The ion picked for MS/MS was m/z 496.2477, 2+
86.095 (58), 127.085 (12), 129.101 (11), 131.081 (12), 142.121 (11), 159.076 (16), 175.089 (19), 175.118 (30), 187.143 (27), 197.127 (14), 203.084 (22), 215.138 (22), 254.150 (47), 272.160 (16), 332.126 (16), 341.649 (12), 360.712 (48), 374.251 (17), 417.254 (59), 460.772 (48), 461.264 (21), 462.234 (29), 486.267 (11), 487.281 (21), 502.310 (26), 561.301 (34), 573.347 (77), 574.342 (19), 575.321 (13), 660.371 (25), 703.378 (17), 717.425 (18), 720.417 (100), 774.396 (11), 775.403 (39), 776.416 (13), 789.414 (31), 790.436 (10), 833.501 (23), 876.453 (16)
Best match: AMEVVASER
Confidence: 99%
Alternative assignments: -
Mass error: +0.4 ppm
Backbone bonds with an ion: 5 of 8
Observed mass: 990.481 Da
Order taken from the database: A1-M2, A6-E8
Peaks accounted for: 175.09 a2, 175.12 y1, 203.08 b2, 332.13 b3, 462.23 y4, 561.30 y5, 660.37 y6, 789.41 y7

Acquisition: The protease used was trypsin. Fragmented using HCD.